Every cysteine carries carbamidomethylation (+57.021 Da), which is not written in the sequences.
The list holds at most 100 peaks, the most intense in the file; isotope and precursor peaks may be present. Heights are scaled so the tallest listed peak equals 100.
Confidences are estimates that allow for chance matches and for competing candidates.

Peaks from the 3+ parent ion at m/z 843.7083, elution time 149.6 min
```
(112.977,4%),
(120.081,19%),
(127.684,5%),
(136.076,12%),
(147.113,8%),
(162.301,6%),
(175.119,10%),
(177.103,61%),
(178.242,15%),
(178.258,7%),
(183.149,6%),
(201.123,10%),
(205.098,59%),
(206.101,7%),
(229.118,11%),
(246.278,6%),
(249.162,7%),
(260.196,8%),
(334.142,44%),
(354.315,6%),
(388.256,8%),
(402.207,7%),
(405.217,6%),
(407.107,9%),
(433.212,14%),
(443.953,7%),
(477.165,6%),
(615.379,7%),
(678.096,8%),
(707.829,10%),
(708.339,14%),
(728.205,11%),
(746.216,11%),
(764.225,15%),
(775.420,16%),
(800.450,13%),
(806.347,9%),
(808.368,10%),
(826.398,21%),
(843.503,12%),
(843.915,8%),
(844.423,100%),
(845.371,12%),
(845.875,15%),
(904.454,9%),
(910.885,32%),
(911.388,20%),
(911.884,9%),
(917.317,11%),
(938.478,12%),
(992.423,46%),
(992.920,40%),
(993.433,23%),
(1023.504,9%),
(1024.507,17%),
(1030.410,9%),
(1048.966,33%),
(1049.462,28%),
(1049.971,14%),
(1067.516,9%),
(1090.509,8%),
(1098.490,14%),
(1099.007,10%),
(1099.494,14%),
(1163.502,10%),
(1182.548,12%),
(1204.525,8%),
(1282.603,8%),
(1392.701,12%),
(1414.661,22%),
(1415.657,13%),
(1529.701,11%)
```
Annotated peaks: 177.103 a2 | 205.098 b2 | 992.423 y15^2+ | 334.142 b3 | 992.920 y15^2+ 13C | 1048.966 y16^2+ | 910.885 y14^2+ | 1049.462 y16^2+ 13C | 1414.661 y11 | 911.388 y14^2+ 13C | 120.081 Imm-F | 775.420 y6 | 845.875 y13^2+ 13C | 433.212 b4 | 1098.490 y17^2+ | 1049.971 y16^2+ 13C2 | 1415.657 y11 13C | 845.371 y13^2+ | 938.478 y7 | 136.076 Imm-Y | 1529.701 y12 | 229.118 internal EV | 201.123 internal EV-CO | 707.829 y11^2+ | 911.884 y14^2+ 13C2 | 1067.516 y8 | 407.107 internal MCD | 388.256 y3 | 147.113 y1 | 1204.525 y9 | 260.196 y2 | 615.379 y5 | 206.101 b2 13C
Best candidate: GFEVLYMCDPIDEYCVQQLK and a sodium ion in place of a proton (+21.982 Da), position not fixed by the fragments (90%)
Taxon: Caenorhabditis elegans; Measured neutral mass: 2528.103 Da

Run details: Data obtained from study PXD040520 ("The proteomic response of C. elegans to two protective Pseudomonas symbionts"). Taxon: Caenorhabditis elegans. Conditions of this sample: material: whole body; genotype: wild type; treatment: Escherichia coli OP50 (control); time: 12 h post L4 (young adult); medium: peptone-free medium plates. Enzyme: trypsin. Instrument: Orbitrap Fusion Lumos (fragmentation by HCD).